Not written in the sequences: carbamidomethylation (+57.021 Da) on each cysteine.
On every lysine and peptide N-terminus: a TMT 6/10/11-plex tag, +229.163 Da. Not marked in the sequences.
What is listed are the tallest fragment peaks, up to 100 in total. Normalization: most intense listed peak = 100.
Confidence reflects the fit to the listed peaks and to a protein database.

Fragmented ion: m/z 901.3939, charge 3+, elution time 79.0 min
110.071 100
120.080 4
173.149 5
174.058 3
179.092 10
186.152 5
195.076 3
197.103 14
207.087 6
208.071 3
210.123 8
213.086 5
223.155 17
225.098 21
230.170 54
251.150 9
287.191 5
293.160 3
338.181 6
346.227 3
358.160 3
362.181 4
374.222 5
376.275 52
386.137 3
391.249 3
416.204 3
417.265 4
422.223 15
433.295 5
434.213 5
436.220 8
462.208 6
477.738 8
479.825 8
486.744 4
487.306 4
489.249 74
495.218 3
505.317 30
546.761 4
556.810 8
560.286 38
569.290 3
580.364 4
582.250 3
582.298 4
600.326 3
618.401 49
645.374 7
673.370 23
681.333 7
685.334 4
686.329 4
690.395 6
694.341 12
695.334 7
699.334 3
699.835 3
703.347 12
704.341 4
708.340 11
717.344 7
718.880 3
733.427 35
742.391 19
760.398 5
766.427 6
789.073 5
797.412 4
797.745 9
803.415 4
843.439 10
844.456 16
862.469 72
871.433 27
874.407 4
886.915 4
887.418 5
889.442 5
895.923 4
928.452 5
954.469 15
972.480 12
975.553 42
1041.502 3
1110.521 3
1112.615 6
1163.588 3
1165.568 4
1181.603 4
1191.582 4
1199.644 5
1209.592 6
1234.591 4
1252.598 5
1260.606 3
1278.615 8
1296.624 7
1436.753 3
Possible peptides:
- GSDALSET[Phospho]S[Phospho]S[Phospho]VSHIEDLEK - strong, 90%
- GSDALS[Phospho]ETS[Phospho]S[Phospho]VSHIEDLEK - very weak, 5%
Same sequence; the site is what is uncertain.
Calculated monoisotopic mass: 2701.1580 Da; Mass error: +0.7 ppm; Share of listed intensity explained: 68%; Protein: Pyridoxal-dependent decarboxylase domain-containing protein 1 (PDXDC1, Q6P996); Residues: 713-731; Species: Homo sapiens; Measured neutral mass: 2701.160 Da
Peak labels, taking the likeliest candidate: immonium H = 110.07; SH-28 internal = 197.10; SH-18 internal = 207.09; HI-28 internal = 223.16; SH internal = 225.10; tag ion = 230.17; HI internal = 251.15; b(1) = 287.19; SHI internal = 338.18; a(2) = 346.23; IED internal = 358.16; b(2) = 374.22; y(1) = 376.28; y(2)-18 = 487.31; b(3) = 489.25; HIED internal = 495.22; y(2) = 505.32; y(7)^2+ = 556.81; b(4) = 560.29; y(8)^2+ = 600.33; y(3) = 618.40; a(5) = 645.37; b(5) = 673.37; y(4) = 733.43; b(6)-18 = 742.39; b(6) = 760.40; y(5)-18 = 844.46; y(5) = 862.47; b(7)-18 = 871.43; b(7) = 889.44; b(8)-98 = 972.48; y(6) = 975.55; y(7) = 1112.62; y(8) = 1199.64

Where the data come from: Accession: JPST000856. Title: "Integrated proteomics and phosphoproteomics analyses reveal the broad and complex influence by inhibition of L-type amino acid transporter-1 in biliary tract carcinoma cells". Taxonomy: Homo sapiens. Conditions of this sample: strain: KKU-055; material: biliary tract cancer cells; extract: IMAC phosphopeptide enrichment. Proteolysis: trypsin. The peptides were measured on Q Exactive.